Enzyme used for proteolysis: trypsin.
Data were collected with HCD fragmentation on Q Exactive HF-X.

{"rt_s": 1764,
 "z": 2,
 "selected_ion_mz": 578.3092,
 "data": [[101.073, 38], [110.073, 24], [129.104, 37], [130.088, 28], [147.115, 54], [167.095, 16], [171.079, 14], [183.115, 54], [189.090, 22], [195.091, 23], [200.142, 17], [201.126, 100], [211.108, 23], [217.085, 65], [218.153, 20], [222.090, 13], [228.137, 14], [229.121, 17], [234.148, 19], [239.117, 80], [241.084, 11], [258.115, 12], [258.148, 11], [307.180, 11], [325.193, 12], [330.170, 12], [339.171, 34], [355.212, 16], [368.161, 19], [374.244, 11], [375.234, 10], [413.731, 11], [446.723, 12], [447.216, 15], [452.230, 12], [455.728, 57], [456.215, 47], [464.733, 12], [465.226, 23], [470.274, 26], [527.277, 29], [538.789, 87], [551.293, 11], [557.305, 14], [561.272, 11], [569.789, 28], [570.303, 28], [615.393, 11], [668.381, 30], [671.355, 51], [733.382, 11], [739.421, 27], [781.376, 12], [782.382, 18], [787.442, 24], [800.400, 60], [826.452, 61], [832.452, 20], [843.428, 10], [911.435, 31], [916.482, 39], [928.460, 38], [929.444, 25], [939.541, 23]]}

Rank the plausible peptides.
TDLSAGHVVEK (99%)

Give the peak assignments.
147.12 y1; 375.23 y3; 668.38 y6; 739.42 y7; 826.45 y8; 413.73 y8++; 939.54 y9; 470.27 y9++; 217.09 b2; 330.17 b3; 129.10 y1-H2O; 130.09 y1-NH3; 258.15 y2-H2O; 189.09 a2; 110.07 imm. H
Probable co-eluting peptide: THEGDLQNLK [z=2] - 239.12 b2; 368.16 b3; 374.24 y3; 615.39 y5; 787.44 y7; 916.48 y8